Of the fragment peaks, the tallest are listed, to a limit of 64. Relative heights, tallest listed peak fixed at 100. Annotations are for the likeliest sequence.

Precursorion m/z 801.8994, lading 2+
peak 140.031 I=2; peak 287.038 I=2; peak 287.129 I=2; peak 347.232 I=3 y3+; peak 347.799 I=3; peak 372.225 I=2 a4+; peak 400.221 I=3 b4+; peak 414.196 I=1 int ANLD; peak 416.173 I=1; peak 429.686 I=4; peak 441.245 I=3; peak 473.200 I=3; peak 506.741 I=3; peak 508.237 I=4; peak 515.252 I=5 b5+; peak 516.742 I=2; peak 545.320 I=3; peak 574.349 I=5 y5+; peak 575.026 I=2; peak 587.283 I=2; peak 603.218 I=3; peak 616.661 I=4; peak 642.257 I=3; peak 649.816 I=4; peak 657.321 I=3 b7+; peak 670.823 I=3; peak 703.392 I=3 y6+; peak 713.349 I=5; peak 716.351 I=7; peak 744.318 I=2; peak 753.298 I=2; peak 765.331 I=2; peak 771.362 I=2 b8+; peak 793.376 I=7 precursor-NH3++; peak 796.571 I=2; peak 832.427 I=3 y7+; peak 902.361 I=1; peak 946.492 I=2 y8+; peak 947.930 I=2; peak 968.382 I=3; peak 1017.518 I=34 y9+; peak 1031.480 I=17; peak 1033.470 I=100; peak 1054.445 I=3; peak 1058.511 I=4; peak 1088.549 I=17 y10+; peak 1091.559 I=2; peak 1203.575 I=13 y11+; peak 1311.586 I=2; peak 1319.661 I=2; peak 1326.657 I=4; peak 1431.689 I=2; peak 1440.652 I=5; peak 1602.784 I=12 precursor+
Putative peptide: TANLDAANEELNSLK (firm)
PTMs: none
Elemental formula: C66H111N19O27
Calculated monoisotopic mass: 1601.7897 Da
Precursor error: -3.4 ppm
Intensity explained: 34%
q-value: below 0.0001

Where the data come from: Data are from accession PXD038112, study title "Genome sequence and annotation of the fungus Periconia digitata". Source organism: Periconia digitata. Experimental condition: strain: Y3 (CNCM I-4278); material: mycelium. Digestion protease: trypsin. Instrument | timsTOF Pro.